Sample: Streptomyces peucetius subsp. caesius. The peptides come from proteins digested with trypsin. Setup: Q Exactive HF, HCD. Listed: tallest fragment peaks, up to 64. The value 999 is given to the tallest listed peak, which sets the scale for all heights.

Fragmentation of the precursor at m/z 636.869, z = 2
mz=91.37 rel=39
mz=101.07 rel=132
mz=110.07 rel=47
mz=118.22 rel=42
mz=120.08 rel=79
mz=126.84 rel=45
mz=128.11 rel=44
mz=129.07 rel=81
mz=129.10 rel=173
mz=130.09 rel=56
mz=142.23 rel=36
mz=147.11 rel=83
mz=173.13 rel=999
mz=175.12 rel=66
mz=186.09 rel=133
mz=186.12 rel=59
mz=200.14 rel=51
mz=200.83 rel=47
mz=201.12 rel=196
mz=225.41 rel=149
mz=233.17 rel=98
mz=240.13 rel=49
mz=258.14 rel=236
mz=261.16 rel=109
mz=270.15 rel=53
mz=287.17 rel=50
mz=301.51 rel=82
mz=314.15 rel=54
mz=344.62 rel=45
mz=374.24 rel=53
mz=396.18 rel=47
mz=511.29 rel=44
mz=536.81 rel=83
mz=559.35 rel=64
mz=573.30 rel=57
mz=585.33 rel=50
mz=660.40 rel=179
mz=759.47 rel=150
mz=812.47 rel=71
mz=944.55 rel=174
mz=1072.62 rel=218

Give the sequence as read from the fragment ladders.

From precursor m/z 636.869 and charge 2+, the neutral mass comes to 1271.723 Da.

y ions, from the C-terminus, starting at water plus a proton (19.018):
y1 147.11: +128.09 = K
y2 261.16: +114.05 = N
y3 374.24: +113.08 = L/I
y4 559.35: +185.11 = K(+57.02)
y5 660.40: +101.05 = T
y6 759.47: +99.07 = V
y8 944.55: +185.08 = a gap (could be A + N, or G + Q, in either order)
y? 1072.62: +128.07 = a gap (could be Q, or A + G, in either order)
MH+ - last y ion: 200.11 = a gap (could be L/I + S, or T + V, in either order)

b series, read from the N-terminus, beginning at a proton (1.007):
b2 201.12: +200.11 = a gap (could be L/I + S, or T + V, in either order)
b3 258.14: +57.02 = G

The complement of y 944.55 lies 71.05 from b 258.14: A

So far the sequence reads {200.11}GA{185.08}VTK[Carbamidomethyl]LNK, with masses in place of the unread parts. Each L may be isoleucine.

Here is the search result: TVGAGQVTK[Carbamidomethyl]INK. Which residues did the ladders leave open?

200.11 Da is TV, whose residues add up to 200.116.
185.08 Da is GQ, whose residues add up to 185.080.
Whole peptide: calculated 1271.720 Da, measured 1271.723.

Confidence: 90%
Ions assigned: 173.13: a2, 258.14: b3, 1072.62: y10, 201.12: b2, 660.40: y5, 944.55: y8, 129.10: y1-H2O, 759.47: y6, 186.09: internal GQ, 101.07: immonium Q, 261.16: y2, 147.11: y1, 536.81: y10++, 129.07: internal GA, 559.35: y4, 130.09: y1-NH3, 314.15: internal GAGQ, 374.24: y3, 287.17: internal TK[Carbamidomethyl], 240.13: b3-H2O